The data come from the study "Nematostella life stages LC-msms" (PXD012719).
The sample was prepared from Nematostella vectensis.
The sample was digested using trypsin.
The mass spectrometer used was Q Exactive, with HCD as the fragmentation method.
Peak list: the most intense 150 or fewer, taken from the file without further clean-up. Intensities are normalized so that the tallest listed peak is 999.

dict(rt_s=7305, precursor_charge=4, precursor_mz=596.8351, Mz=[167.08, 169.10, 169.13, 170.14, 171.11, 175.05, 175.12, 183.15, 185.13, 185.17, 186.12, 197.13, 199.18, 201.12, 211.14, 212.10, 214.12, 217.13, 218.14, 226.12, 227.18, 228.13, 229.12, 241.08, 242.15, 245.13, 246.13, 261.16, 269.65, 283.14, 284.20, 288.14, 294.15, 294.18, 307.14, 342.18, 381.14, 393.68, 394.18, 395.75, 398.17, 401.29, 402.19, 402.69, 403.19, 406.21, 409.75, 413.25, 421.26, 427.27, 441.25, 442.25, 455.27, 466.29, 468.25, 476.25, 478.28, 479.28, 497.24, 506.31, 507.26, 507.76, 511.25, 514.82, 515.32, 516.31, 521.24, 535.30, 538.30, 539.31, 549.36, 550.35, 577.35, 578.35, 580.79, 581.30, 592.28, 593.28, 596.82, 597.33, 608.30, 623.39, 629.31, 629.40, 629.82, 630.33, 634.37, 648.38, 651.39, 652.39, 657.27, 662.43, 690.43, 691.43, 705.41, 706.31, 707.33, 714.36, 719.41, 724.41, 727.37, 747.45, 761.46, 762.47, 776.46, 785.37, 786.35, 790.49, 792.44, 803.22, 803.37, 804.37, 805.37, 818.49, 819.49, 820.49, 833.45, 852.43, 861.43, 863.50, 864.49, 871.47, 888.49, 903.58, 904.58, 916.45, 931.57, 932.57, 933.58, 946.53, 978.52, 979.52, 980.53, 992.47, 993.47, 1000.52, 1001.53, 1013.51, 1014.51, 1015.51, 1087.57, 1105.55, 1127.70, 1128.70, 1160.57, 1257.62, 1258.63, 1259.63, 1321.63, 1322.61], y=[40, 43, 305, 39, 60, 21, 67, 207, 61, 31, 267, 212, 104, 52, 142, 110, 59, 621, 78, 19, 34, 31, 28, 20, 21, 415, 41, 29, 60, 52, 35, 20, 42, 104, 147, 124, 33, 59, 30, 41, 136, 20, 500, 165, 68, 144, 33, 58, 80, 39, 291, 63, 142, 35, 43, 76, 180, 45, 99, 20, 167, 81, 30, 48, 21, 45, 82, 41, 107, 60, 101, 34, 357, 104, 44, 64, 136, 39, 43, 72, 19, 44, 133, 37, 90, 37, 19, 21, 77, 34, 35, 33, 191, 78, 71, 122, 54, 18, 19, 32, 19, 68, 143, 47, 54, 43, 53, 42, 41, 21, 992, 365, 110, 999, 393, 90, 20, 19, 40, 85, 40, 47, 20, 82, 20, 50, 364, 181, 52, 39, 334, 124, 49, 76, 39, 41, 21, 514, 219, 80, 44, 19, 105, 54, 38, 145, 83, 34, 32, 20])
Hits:
  AIVHGVIAGIPVPFPLPNADVC[Carbamidomethyl]K [very high]
Modifications: carbamidomethylation on C22
Precursor error: +1.1 ppm
Matched intensity: 78%
Cleavages seen: 20 of 22
Precursor neutral mass: 2383.311 Da
Order not fixed by the main ion series: A1-I2, C22-K23
Peak annotations: 818.49 b9, 803.37 y7, 217.13 int. PF-CO, 1013.51 y9, 402.19 y7++, 245.13 int. PF, 819.49 b9 iso1, 804.37 y7 iso1, 931.57 b10, 577.35 b6, 169.13 int. PV-CO, 441.25 int. PVPF, 1014.51 y9 iso1, 197.13 int. PV, 183.15 int. IP-CO, 690.43 b7, 932.57 b10 iso1, 478.28 b5, 507.26 y9++, 402.69 y7++ iso1, 307.14 y2, 1257.62 y11, 406.21 y3, 761.46 b8, 455.27 int. PFPL, 211.14 int. IP, 592.28 y5, 398.17 int. PNAD, 629.31 y11++, 342.18 int. PFP, 706.31 y6, 212.10 int. PN, 538.30 int. PVPFP, 1127.70 b12, 578.35 b6 iso1, 294.18 int. PVP, 497.24 int. PNADV, 629.82 y11++ iso1, 820.49 b9 iso2, 1258.63 y11 iso1, 521.24 y4, 903.58 a10, 507.76 y9++ iso1, 421.26 b4, 1015.51 y9 iso2, 691.43 b7 iso1, 218.14 int. PF-CO iso1, 651.39 int. PVPFPL, 403.19 y7++ iso2, 442.25 int. PVPF iso1, 185.13 b2, 171.11 int. GI, 539.31 int. PVPFP iso1, 393.68 y7-NH3++, 1128.70 b12 iso1, 933.58 b10 iso2, 283.14 int. PNA, 916.45 y8, 514.82 b11++, 762.47 b8 iso1, 479.28 b5 iso1, 580.79 y10++, 294.15 int. VHG, 790.49 a9, 246.13 int. PF iso1, 170.14 int. PV-CO iso1, 593.28 y5 iso1, 1160.57 y10, 630.33 y11++ iso2, 657.27 int. PNADVC[Carbamidomethyl], 284.20 b3, 466.29 b10++, 1259.63 y11 iso2, 652.39 int. PVPFPL iso1, 409.75 b9++, 662.43 a7, 394.18 y7-NH3++ iso1, 242.15 int. IAG, 515.32 b11++ iso1, 904.58 a10 iso1, 608.30 int. PLPNAD, 727.37 y13++
Likely interfering peptide: NVDSFLDLIR/2 at m/z 596.32, with 175.12 y1, 214.12 b2, 401.29 y3, 516.31 y4, 629.40 y5, 776.46 y6, 863.50 y7, 978.52 y8